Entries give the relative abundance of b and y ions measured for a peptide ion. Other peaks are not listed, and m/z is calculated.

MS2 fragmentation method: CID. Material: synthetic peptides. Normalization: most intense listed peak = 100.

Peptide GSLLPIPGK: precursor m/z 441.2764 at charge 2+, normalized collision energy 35
511.324 : 100 (y5)
371.229 : 53 (b4)
301.187 : 38 (y3)
581.366 : 37 (b6)
624.408 : 15 (y6)
258.145 : 13 (b3)
369.250 : 7 (y7^2)
737.492 : 4 (y7)

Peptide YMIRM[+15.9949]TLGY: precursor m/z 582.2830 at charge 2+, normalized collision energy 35
925.463 : 100 (b7)
239.103 : 46 (y2)
869.455 : 43 (y7)
982.485 : 30 (b8)
491.746 : 26 (b8^2)
812.379 : 25 (b6)
756.371 : 22 (y6)
564.296 : 20 (b4)
295.111 : 16 (b2)
182.081 : 14 (y1)
463.235 : 11 (b7^2)
352.187 : 8 (y3)
500.751 : 8 (y8^2)
406.693 : 6 (b6^2)
435.231 : 6 (y7^2)
711.332 : 6 (b5)
408.195 : 4 (b3)
453.234 : 4 (y4)
600.270 : 3 (y5)
1000.495 : 3 (y8)

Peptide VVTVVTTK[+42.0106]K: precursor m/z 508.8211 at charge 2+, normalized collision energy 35
818.498 : 100 (y7)
618.382 : 53 (y5)
199.144 : 40 (b2)
519.314 : 28 (y4)
717.451 : 28 (y6)
409.753 : 18 (y7^2)
498.329 : 15 (b5)
399.260 : 14 (b4)
418.266 : 11 (y3)
300.192 : 10 (b3)
599.376 : 6 (b6)
870.529 : 4 (b8)
317.218 : 3 (y2)
459.287 : 2 (y8^2)
700.424 : 1 (b7)
917.567 : 1 (y8)

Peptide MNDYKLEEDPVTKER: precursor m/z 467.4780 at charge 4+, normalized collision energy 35
579.288 : 100 (y14^3)
365.216 : 45 (y6^2)
541.274 : 40 (y13^3)
502.931 : 18 (y12^3)
569.740 : 13 (b9^2)
608.314 : 6 (y10^2)
361.118 : 4 (b3)
487.251 : 4 (y8^2)
533.304 : 4 (y4)
551.772 : 4 (y9^2)
246.091 : 3 (b2)
422.730 : 3 (y7^2)
405.879 : 2 (y10^3)
448.577 : 2 (y11^3)
447.705 : 1 (b7^2)
753.894 : 1 (y12^2)
894.403 : 1 (b7)

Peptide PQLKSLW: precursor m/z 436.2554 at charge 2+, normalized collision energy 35
646.392 : 100 (y5)
667.414 : 60 (b6)
205.097 : 56 (y1)
226.119 : 49 (b2)
774.451 : 18 (y6)
339.203 : 17 (b3)
533.308 : 17 (y4)
467.298 : 14 (b4)
334.211 : 12 (b6^2)
318.181 : 10 (y2)
405.213 : 10 (y3)
554.330 : 7 (b5)
387.729 : 4 (y6^2)
277.668 : 1 (b5^2)

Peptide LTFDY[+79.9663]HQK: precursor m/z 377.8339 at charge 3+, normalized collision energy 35
459.181 : 100 (y6^2)
509.705 : 32 (y7^2)
328.134 : 12 (y4^2)
215.139 : 11 (b2)
477.234 : 3 (b4)
385.647 : 2 (y5^2)
770.287 : 2 (y5)
147.113 : 1 (y1)
493.194 : 1 (b7^2)
655.260 : 1 (y4)

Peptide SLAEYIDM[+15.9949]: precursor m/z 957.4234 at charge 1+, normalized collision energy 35
677.350 : 100 (b6)
792.377 : 76 (b7)
557.228 : 67 (y4)
564.266 : 67 (b5)
757.307 : 47 (y6)
686.270 : 32 (y5)
394.164 : 25 (y3)
281.080 : 12 (y2)
401.203 : 9 (b4)
870.391 : 1 (y7)

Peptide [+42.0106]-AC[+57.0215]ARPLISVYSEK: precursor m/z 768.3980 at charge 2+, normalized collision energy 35
1010.545 : 100 (b9)
824.445 : 62 (b7)
1173.609 : 59 (b10)
712.351 : 49 (y6)
1389.683 : 47 (b12)
526.251 : 39 (y4)
1260.641 : 37 (b11)
911.477 : 35 (b8)
711.361 : 33 (b6)
1035.572 : 29 (y9)
363.187 : 28 (y3)
825.435 : 23 (y7)
501.224 : 21 (b4)
695.345 : 12 (b12^2)
625.319 : 11 (y5)
276.155 : 7 (y2)
345.123 : 7 (b3)
631.859 : 7 (y11^2)
598.277 : 6 (b5)
274.086 : 5 (b2)
1191.673 : 5 (y10)
456.242 : 4 (b8^2)
587.308 : 4 (b10^2)
596.340 : 4 (y10^2)
630.824 : 4 (b11^2)
938.519 : 4 (y8)
412.726 : 3 (b7^2)
413.221 : 3 (y7^2)
505.776 : 3 (b9^2)
1262.710 : 2 (y11)

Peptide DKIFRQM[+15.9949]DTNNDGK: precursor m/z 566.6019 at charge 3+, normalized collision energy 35
671.296 : 100 (y11^2)
747.836 : 82 (b12^2)
727.838 : 66 (y12^2)
204.134 : 16 (y2)
357.213 : 10 (b3)
525.755 : 10 (b8^2)
547.247 : 10 (y5)
648.295 : 9 (y6)
690.322 : 9 (b11^2)
244.129 : 8 (b2)
776.346 : 7 (b13^2)
597.762 : 5 (y10^2)
504.282 : 3 (b4)
763.322 : 3 (y7)
468.242 : 2 (b7^2)
519.711 : 2 (y9^2)
576.279 : 2 (b9^2)
633.301 : 2 (b10^2)
660.383 : 2 (b5)
433.204 : 1 (y4)

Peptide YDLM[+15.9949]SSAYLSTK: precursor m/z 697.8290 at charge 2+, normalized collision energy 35
856.441 : 100 (y8)
558.784 : 83 (y10^2)
1003.477 : 43 (y9)
769.409 : 33 (y7)
611.340 : 27 (y5)
682.377 : 27 (y6)
539.217 : 24 (b4)
335.193 : 20 (y3)
448.277 : 17 (y4)
947.382 : 17 (b8)
1116.561 : 16 (y10)
1060.466 : 15 (b9)
279.098 : 11 (b2)
392.182 : 11 (b3)
626.249 : 9 (b5)
1231.588 : 9 (y11)
616.297 : 8 (y11^2)
1248.545 : 8 (b11)
502.242 : 7 (y9^2)
784.318 : 7 (b7)
248.160 : 5 (y2)
1147.498 : 5 (b10)
713.281 : 4 (b6)
341.692 : 1 (y6^2)
385.208 : 1 (y7^2)

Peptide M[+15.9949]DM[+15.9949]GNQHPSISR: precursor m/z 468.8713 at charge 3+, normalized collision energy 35
572.232 : 100 (b10^2)
559.320 : 85 (y5)
498.254 : 79 (y9^2)
423.647 : 41 (b7^2)
280.164 : 38 (y5^2)
348.693 : 29 (y6^2)
629.286 : 29 (y11^2)
410.105 : 26 (b3)
263.070 : 21 (b2)
375.235 : 9 (y3)
412.722 : 9 (y7^2)
462.267 : 9 (y4)
709.228 : 9 (b6)
696.379 : 6 (y6)
846.287 : 6 (b7)
581.169 : 3 (b5)

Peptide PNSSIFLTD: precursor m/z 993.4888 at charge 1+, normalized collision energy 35
759.404 : 100 (b7)
646.320 : 88 (b6)
860.451 : 70 (b8)
299.135 : 47 (b3)
499.251 : 38 (b5)
495.245 : 14 (y4)
386.167 : 11 (b4)
695.361 : 10 (y6)
782.393 : 7 (y7)
348.177 : 4 (y3)
608.329 : 4 (y5)
896.436 : 1 (y8)

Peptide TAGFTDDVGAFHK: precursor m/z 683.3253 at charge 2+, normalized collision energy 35
597.283 : 100 (y11^2)
989.469 : 57 (y9)
658.367 : 29 (y6)
888.421 : 28 (y8)
559.299 : 23 (y5)
1193.559 : 20 (y11)
773.394 : 19 (y7)
568.772 : 14 (y10^2)
708.284 : 12 (b7)
632.801 : 11 (y12^2)
431.240 : 8 (y3)
1219.538 : 7 (b12)
495.238 : 6 (y9^2)
1136.537 : 6 (y10)
377.182 : 5 (b4)
502.277 : 5 (y4)
593.257 : 5 (b6)
807.352 : 5 (b8)
230.114 : 4 (b3)
1082.479 : 4 (b11)
935.411 : 3 (b10)
284.172 : 2 (y2)
444.714 : 2 (y8^2)
478.230 : 2 (b5)
610.273 : 2 (b12^2)
864.373 : 2 (b9)

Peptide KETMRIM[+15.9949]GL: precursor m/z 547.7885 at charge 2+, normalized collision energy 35
837.432 : 100 (y7)
966.475 : 100 (y8)
453.730 : 26 (b7^2)
736.384 : 19 (y6)
482.241 : 11 (b8^2)
605.344 : 11 (y5)
646.334 : 11 (b5)
759.418 : 11 (b6)
258.145 : 7 (b2)
336.159 : 7 (y3)
449.243 : 4 (y4)